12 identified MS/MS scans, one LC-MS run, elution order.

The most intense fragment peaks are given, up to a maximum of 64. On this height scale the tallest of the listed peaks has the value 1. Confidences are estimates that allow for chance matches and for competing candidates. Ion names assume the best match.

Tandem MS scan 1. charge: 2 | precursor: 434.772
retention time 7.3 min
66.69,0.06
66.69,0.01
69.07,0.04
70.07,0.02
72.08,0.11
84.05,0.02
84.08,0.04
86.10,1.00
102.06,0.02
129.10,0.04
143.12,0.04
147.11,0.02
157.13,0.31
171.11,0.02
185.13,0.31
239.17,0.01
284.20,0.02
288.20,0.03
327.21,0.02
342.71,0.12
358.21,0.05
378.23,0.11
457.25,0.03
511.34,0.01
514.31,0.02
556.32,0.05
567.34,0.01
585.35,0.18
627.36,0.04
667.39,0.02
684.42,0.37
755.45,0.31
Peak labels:
147.11: y1
358.21: y4
514.31: y5
585.35: y6
684.42: y7
342.71: y7(2+)
755.45: y8
378.23: y8(2+)
185.13: b2
284.20: b3
511.34: b5
129.10: y1-H2O
667.39: y7-NH3
157.13: a2
143.12: int AV-CO
171.11: int AV
327.21: int VAR
70.07: imm(P)
72.08: imm(V)
84.08: imm(K-NH3)
86.10: imm(L/I)
Suggested sequence: IAVARPGGK (very high)

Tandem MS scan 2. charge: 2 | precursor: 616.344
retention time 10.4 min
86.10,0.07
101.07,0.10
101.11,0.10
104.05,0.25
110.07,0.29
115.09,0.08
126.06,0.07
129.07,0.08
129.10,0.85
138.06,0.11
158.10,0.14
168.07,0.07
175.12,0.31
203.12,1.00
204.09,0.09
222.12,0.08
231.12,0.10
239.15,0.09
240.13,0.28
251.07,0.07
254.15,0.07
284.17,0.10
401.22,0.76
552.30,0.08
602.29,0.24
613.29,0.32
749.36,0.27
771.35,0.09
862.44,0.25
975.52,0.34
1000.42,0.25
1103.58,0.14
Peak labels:
284.17: y2
602.29: y6
749.36: y7
862.44: y8
975.52: y9
1103.58: y10
552.30: y10(2+)
129.10: y1-H2O
239.15: b2-H2O
240.13: b2-NH3
101.11: a1
86.10: imm(L/I)
101.07: imm(Q)
110.07: imm(H)
Suggested sequence: KQILFSSGSHK (very high)
Protein: OmpA domain protein (MXAN_5194, Q1D1X6)

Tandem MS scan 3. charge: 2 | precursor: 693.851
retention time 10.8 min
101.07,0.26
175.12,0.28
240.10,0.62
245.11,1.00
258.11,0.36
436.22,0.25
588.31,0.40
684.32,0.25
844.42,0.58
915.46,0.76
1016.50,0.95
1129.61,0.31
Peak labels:
175.12: y1
588.31: y5
915.46: y8
1016.50: y9
258.11: b2
240.10: b2-H2O
101.07: imm(Q)
Suggested sequence: EQLTAQQGQVER (very high)
Protein: Efflux transporter, RND family, MFP subunit (MXAN_7147, Q1CWG3)

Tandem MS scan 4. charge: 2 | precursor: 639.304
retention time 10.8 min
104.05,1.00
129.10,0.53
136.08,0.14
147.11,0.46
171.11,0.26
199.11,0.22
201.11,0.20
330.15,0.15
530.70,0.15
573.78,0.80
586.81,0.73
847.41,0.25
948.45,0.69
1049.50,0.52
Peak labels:
147.11: y1
847.41: y8
948.45: y9
1049.50: y10
573.78: y11(2+)
330.15: b3
129.10: y1-H2O
201.11: a2
171.11: int PT-CO
199.11: int PT
104.05: imm(M)
Suggested sequence: MPTTGEQASVEK (high)
Protein: Peptidase, M16 (Pitrilysin) family (MXAN_1141, Q1DD72)

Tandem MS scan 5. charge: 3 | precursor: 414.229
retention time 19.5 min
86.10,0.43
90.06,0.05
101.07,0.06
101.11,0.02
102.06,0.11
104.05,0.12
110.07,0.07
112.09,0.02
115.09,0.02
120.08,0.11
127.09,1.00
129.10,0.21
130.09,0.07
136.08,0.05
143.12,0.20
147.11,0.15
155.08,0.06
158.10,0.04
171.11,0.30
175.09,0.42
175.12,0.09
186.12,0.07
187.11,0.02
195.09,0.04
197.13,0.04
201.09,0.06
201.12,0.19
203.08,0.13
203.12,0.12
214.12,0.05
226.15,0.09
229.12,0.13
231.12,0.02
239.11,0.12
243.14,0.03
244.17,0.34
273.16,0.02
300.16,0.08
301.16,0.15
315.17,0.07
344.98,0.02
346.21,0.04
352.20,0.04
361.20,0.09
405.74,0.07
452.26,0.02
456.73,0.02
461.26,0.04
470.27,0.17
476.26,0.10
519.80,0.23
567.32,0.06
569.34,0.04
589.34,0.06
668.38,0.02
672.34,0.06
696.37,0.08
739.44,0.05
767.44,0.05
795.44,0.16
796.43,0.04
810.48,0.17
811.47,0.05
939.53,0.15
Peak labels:
147.11: y1
244.17: y2
187.11: y3(2+)
470.27: y4
739.44: y6
810.48: y7
405.74: y7(2+)
939.53: y8
519.80: y9(2+)
203.08: b2
129.10: y1-H2O
130.09: y1-NH3
226.15: y2-H2O
452.26: y4-H2O
461.26: y8-H2O(2+)
175.09: a2
300.16: int VEA
86.10: imm(L/I)
101.11: imm(K)
102.06: imm(E)
104.05: imm(M)
112.09: imm(R-NH3)
Suggested sequence: AMVEALRPEPK (very high)
Protein: UDP-glucose 4-epimerase (MXAN_1947, Q1DAY8)

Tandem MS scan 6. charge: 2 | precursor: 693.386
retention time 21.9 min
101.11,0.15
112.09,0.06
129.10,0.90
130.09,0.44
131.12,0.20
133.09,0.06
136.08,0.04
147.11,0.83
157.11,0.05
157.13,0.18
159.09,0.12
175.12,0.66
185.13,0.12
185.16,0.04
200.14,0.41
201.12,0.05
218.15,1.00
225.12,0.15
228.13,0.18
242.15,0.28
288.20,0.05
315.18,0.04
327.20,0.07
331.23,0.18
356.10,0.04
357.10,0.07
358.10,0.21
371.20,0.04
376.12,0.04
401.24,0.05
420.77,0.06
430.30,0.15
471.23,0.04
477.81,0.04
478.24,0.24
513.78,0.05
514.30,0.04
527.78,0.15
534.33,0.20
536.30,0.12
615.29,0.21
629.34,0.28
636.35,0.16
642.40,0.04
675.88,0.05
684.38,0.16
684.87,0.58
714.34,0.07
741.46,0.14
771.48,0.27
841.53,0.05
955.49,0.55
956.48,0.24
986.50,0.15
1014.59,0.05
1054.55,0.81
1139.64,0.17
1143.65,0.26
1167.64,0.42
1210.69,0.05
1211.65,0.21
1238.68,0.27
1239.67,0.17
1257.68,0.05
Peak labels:
175.12: y1
771.48: y6
536.30: y9(2+)
1257.68: y10
629.34: y10(2+)
315.18: b2
615.29: b5
1211.65: b10
157.11: y1-H2O
1054.55: y9-NH3
527.78: y9-NH3(2+)
1239.67: y10-H2O
101.11: a1
684.38: prec-H2O(2+)
684.87: prec-NH3(2+)
112.09: imm(R-NH3)
159.09: imm(W)
Suggested sequence: KWNADVEVIRR (very high)
Protein: SGNH/GDSL hydrolase family protein (MXAN_0133, Q1DG08)
Probably mixed in: IQEAIREDVIAK, charge 2, m/z 692.89; its peaks: y1 147.11, y2 218.15, b2 242.15, y3 331.23, y4 430.30, b8 955.49, y9 1014.59, b10 1167.64, b11 1238.68

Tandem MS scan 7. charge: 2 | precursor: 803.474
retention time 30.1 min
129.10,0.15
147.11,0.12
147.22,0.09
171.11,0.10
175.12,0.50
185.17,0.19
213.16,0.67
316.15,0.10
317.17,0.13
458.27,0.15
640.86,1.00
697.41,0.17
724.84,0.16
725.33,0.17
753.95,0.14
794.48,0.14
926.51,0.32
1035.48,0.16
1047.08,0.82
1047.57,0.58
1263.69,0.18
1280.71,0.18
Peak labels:
175.12: y1
458.27: y4
926.51: y8
1280.71: y12
640.86: y12(2+)
697.41: y13(2+)
753.95: y14(2+)
213.16: b2
1263.69: y12-NH3
185.17: a2
794.48: prec-H2O(2+)
171.11: int AV
Suggested sequence: VLLPAVSSQPRPVSR (high)
Protein: Xanthine dehydrogenase family protein molybdopterin-binding subunit (HNV28_02390, A0A7Y4MPC0)

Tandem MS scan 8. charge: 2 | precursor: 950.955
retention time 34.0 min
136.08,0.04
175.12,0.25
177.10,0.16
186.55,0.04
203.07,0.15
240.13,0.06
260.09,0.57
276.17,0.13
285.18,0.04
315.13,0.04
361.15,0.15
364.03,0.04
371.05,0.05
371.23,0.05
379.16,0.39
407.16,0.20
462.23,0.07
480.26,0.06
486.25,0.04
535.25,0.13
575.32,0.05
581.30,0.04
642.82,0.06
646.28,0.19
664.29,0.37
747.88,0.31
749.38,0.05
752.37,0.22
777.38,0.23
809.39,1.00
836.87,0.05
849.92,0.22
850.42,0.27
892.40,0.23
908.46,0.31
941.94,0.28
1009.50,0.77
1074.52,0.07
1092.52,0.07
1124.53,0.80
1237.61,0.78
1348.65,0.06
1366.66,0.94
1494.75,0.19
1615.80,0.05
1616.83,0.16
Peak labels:
175.12: y1
276.17: y2
480.26: y4
581.30: y5
752.37: y7
809.39: y8
908.46: y9
1009.50: y10
1124.53: y11
1237.61: y12
1366.66: y13
1494.75: y14
747.88: y14(2+)
849.92: y16(2+)
203.07: b2
260.09: b3
407.16: b4
535.25: b5
664.29: b6
777.38: b7
892.40: b8
1092.52: b10
1348.65: y13-H2O
646.28: b6-H2O
1074.52: b10-H2O
379.16: a4
941.94: prec-H2O(2+)
371.23: int KEL
462.23: int GFKE
486.25: int KELD
850.42: y16(2+)+i
Suggested sequence: SDGFKELDTVGGNTGFTR (very high)
Protein: TonB dependent receptor (MXAN_5023, Q1D2E5)

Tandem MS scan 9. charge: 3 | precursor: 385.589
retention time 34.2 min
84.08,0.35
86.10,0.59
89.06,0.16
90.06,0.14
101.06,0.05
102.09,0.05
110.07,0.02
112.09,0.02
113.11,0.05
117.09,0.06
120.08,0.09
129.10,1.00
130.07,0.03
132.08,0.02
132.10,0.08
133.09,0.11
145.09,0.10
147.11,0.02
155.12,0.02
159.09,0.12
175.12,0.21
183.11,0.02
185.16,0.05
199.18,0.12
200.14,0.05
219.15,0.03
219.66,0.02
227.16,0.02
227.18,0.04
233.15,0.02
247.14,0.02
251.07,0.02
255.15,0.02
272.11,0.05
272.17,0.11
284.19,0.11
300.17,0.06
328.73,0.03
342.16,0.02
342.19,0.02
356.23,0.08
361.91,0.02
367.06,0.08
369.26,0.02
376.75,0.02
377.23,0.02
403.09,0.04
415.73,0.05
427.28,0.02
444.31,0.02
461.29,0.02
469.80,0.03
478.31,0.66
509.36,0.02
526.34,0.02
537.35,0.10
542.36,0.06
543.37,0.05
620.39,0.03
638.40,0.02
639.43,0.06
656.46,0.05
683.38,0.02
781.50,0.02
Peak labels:
175.12: y1
444.31: y3
543.37: y4
656.46: y5
328.73: y5(2+)
478.31: y7(2+)
542.36: y8(2+)
361.91: y8(3+)
200.14: b2
356.23: b6(2+)
427.28: y3-NH3
526.34: y4-NH3
639.43: y5-NH3
469.80: y7-NH3(2+)
183.11: b2-NH3
369.26: int VLR
84.08: imm(K-NH3)
86.10: imm(L/I)
112.09: imm(R-NH3)
159.09: imm(W)
Suggested sequence: AKWLIVLRR (very high)
Protein: Membrane protein (MXAN_6083, Q1CZF5)

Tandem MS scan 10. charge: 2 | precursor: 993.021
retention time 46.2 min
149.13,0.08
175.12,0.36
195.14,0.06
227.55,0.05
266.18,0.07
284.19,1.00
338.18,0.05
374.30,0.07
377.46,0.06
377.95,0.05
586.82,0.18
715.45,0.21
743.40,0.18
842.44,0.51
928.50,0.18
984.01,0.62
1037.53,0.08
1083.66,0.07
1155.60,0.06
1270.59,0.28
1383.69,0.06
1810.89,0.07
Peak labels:
175.12: y1
715.45: y6
586.82: y10(2+)
743.40: y13(2+)
928.50: y17(2+)
1270.59: b12
1383.69: b13
1810.89: b17
1155.60: y10-NH3
984.01: prec-H2O(2+)
Suggested sequence: EGIAELAEGREDLTNIVR (high)
Protein: Methyl-accepting chemotaxis protein DifA (difA, Q1CXR0)

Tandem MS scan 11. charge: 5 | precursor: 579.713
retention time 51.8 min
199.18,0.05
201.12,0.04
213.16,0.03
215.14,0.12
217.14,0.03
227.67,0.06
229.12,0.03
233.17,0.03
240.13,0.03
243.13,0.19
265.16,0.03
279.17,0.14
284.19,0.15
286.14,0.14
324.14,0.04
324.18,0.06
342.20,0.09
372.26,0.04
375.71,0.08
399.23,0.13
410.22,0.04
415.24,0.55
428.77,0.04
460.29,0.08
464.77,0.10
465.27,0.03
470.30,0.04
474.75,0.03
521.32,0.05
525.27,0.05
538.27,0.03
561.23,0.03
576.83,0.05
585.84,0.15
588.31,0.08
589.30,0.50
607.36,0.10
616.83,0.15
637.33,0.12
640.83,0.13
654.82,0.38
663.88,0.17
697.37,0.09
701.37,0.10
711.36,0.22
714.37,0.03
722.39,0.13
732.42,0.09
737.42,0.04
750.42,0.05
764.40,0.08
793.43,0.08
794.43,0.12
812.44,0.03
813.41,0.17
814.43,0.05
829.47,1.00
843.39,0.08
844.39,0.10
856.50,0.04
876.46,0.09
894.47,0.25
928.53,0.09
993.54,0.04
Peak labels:
732.42: y6
829.47: y7
415.24: y7(2+)
928.53: y8
464.77: y8(2+)
521.32: y9(2+)
585.84: y10(2+)
663.88: y12(2+)
737.42: y13(2+)
265.16: b5(2+)
714.37: b7
474.75: b9(2+)
525.27: b10(2+)
589.30: b12(2+)
654.82: b13(2+)
711.36: b14(2+)
813.41: b16(2+)
201.12: y2-NH3
812.44: y7-NH3
576.83: y10-H2O(2+)
240.13: b2-H2O
793.43: b8-H2O
213.16: int LV
215.14: int EL-CO
229.12: int VE
243.13: int EL
286.14: int GVE
342.20: int VEL
399.23: int GVEL
Suggested sequence: KETGINAPHTAGMLFGVELVPFNRPAK (very high)
Protein: Porin (MXAN_3553, Q1D6H7)

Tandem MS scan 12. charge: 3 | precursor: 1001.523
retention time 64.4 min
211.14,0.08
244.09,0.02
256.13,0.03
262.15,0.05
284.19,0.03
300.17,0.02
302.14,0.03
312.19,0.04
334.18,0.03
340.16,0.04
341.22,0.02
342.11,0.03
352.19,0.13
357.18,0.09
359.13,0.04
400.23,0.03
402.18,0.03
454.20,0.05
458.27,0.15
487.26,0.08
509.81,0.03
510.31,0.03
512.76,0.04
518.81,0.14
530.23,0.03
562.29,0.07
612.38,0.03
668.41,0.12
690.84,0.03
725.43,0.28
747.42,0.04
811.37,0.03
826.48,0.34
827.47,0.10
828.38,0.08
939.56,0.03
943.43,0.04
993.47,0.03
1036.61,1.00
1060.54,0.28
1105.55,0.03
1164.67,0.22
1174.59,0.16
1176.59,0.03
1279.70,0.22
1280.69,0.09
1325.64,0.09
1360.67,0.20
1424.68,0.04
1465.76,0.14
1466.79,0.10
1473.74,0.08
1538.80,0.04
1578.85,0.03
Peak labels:
262.15: y2
458.27: y4
668.41: y6
725.43: y7
826.48: y8
939.56: y9
1036.61: y10
518.81: y10(2+)
1164.67: y12
1279.70: y13
1465.76: y14
1578.85: y15
828.38: b8
1325.64: b13
1424.68: b14
509.81: y10-H2O(2+)
256.13: b3-H2O
357.18: b4-H2O
811.37: b8-NH3
1105.55: b11-H2O
211.14: int PL
244.09: int DGA
300.17: int LW
302.14: int VSD
312.19: int PLT
340.16: int PNQ
359.13: int WDG
454.20: int PNQN
510.31: y10-H2O(2+)+i
Suggested sequence: ATTTPNQNPVVSDVLWDGAPLTGPLPVSR (high)
Protein: Lipoprotein (MXAN_0857, Q1DE05)

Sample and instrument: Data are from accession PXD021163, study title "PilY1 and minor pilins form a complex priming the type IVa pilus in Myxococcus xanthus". The specimen is from Myxococcus xanthus DK 1622. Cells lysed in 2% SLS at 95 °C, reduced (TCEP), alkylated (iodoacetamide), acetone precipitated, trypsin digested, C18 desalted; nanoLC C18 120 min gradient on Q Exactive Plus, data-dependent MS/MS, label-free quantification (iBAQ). Recorded for this sample: strain: DK1622 derivative. For digestion, trypsin was used.